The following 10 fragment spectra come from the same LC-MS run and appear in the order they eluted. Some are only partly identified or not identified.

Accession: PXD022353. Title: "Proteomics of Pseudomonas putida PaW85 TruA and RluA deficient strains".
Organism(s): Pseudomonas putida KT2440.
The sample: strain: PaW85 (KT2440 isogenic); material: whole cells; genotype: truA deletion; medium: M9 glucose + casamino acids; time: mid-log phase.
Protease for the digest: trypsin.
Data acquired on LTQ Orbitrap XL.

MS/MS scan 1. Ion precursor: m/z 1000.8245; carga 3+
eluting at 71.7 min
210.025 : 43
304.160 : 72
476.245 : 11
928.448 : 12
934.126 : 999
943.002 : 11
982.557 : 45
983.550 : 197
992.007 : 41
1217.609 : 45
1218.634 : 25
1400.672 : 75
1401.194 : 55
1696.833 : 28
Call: AQPPGQGDLVAEPAKHGEEQNRDLSAER as its M+1 isotope
Conf.: weak
Peaks accounted for: 304.16 is y2; 934.13 is y26^3; 1217.61 is y10; 1400.67 is y26^2

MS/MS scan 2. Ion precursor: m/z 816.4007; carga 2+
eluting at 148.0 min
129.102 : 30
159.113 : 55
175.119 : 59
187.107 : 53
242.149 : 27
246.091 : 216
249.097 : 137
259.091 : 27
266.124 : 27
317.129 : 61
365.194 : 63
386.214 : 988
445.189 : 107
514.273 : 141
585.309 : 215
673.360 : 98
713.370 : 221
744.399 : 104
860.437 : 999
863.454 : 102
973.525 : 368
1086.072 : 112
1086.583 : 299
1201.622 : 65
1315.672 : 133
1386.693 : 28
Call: MNANDLIFQAQPGGR
Conf.: very strong
Mods: none; Explained intensity: 73%; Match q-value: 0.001; From protein: 3-phosphoshikimate 1-carboxyvinyltransferase (aroA, Q88M05)
Peaks accounted for: 175.12 is y1; 246.09 is b2; 317.13 is b3; 386.21 is y4; 514.27 is y5; 585.31 is y6; 713.37 is y7; 860.44 is y8; 973.53 is y9; 1201.62 is y11; 1315.67 is y12

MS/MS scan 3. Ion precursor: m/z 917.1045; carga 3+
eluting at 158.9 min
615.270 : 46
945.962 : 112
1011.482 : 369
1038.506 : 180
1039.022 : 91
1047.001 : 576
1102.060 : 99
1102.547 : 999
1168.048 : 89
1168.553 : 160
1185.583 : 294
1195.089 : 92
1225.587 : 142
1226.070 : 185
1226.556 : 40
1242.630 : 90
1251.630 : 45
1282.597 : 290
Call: ALNDELAMAQESLDTSRRDNEELK as its M+1 isotope
Conf.: strong
Next best: ALN(deam)DELAMAQESLDTSRRDNEELK (very weak)
Deamidation and a 13C precursor both add about 1 Da.
Mods: none; Explained intensity: 38%; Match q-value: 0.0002; From protein: Motility protein fimV (fimV, Q88LE1)
Peaks accounted for for the first candidate: 945.96 is y16^2; 1011.48 is y17^2; 1047.00 is y18^2; 1225.59 is y21^2; 1282.60 is y22^2

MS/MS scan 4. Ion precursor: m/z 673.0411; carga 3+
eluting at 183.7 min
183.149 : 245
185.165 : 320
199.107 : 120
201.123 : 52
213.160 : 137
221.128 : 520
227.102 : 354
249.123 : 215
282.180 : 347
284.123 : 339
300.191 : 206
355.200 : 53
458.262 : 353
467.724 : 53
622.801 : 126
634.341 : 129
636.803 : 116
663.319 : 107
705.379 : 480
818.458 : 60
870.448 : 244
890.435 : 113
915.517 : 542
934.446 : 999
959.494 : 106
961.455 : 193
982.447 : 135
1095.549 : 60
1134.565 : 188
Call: IDWKGTLSLSPIASEGTLK as its M+1 isotope
Conf.: weak
Peaks accounted for: 201.12 is a2; 282.18 is int. PIA; 458.26 is y9^2; 634.34 is y6; 705.38 is y7; 818.46 is y8; 870.45 is b17-NH3^2; 915.52 is y9

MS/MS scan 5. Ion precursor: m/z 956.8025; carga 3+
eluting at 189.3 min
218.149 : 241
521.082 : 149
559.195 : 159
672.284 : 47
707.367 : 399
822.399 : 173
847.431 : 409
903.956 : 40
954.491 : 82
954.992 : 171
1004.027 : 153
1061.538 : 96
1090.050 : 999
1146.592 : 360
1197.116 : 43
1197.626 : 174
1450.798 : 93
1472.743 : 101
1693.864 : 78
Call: SSGDETIGDVTLPAYRGDIVN(deam)GIGFDAK
Conf.: strong
Mods: deamidation on N21; Explained intensity: 86%; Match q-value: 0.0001; From protein: Phospho-2-dehydro-3-deoxyheptonate aldolase (aroH, Q88LR3)
Peaks accounted for: 218.15 is y2; 559.20 is b6-H2O; 672.28 is b7-H2O; 707.37 is y7; 822.40 is y8; 847.43 is y16^2; 954.49 is y18^2; 954.99 is y18^2 M+1; 1004.03 is y19^2; 1061.54 is y20^2; 1090.05 is y21^2; 1146.59 is y22^2; 1197.12 is y23^2; 1693.86 is y16

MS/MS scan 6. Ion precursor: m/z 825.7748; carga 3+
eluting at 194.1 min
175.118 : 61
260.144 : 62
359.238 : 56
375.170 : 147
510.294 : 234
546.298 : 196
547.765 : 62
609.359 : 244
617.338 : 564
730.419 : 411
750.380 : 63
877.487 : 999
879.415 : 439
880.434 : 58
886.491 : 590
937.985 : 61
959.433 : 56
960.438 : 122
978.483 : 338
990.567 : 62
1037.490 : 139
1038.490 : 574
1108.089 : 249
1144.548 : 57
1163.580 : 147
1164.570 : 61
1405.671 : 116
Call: MKDLLNLLKNQGQVEEFDAIR as its M+1 isotope
Conf.: strong
Mods: none; Explained intensity: 27%; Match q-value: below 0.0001; From protein: DNA-directed RNA polymerase subunit beta' (rpoC, Q88QP1)
Peaks accounted for: 175.12 is y1; 260.14 is b2; 359.24 is y3; 375.17 is b3; 750.38 is y6; 879.42 is y7; 978.48 is y8; 1108.09 is y19^2; 1163.58 is y10; 1405.67 is y12

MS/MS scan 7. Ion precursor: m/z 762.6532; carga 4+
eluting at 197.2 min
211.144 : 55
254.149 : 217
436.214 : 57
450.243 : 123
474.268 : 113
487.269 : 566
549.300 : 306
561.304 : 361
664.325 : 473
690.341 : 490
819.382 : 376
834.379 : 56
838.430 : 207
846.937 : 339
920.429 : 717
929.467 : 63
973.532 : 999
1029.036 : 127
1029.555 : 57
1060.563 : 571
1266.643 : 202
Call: AIHQPIKSTDLFGNTSYLSPIVDLSSSR as its M+1 isotope
Conf.: weak
Peaks accounted for: 211.14 is int. PI; 436.21 is y4; 450.24 is b4; 487.27 is y9^2; 549.30 is y5; 664.33 is y6; 846.94 is b16-H2O^2; 973.53 is y9; 1060.56 is y10

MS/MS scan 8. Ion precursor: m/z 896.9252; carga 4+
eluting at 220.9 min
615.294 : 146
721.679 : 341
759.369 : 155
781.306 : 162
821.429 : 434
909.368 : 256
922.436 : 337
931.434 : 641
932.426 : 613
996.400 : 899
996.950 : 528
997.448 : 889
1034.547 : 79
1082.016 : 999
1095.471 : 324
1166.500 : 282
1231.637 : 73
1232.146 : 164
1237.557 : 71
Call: AAFEHAQAHQQLANWSAMLGLAAAVSQDDTM(ox)QR as its M+1 isotope
Conf.: strong
Mods: oxidation on M31; Explained intensity: 88%; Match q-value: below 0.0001; From protein: ATP synthase subunit delta (atpH, Q88BX1)
Peaks accounted for: 721.68 is b20^3; 759.37 is b14^2; 781.31 is y6; 909.37 is y7; 922.44 is b17-H2O^2; 931.43 is b17^2; 932.43 is y18-NH3^2; 996.40 is y8; 996.95 is b18^2; 997.45 is b18^2 M+1; 1082.02 is b20^2; 1095.47 is y9; 1166.50 is y10; 1237.56 is y11

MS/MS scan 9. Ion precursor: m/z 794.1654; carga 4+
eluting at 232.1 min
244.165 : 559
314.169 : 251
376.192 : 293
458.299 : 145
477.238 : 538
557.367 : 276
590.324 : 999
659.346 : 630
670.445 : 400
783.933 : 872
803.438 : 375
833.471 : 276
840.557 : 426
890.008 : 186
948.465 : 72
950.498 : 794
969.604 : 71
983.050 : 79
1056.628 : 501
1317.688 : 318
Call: AKFMGPEGVGNDSISQIAQNASEGLLVTLPK as its M+2 isotope
Conf.: weak
Peaks accounted for: 244.17 is y2; 458.30 is y4; 557.37 is y5; 670.45 is y6; 840.56 is y8; 969.60 is y9; 1056.63 is y10

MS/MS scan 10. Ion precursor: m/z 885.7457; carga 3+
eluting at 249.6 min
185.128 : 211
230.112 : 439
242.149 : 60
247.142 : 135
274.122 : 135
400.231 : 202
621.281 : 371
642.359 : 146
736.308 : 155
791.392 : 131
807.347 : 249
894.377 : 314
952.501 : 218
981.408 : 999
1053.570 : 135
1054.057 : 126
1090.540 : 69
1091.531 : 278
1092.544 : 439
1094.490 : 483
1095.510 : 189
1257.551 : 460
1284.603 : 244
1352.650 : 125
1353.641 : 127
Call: VFYFLNGGEEQIYLSSADWMER as its M+1 isotope
Conf.: strong
Mods: none; Explained intensity: 54%; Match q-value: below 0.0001; From protein: Polyphosphate kinase (ppk, Q88CG4)
Peaks accounted for: 242.15 is int. QI; 247.14 is b2; 621.28 is y4; 736.31 is y5; 807.35 is y6; 894.38 is y7; 981.41 is y8; 1094.49 is y9; 1257.55 is y10; 1284.60 is b11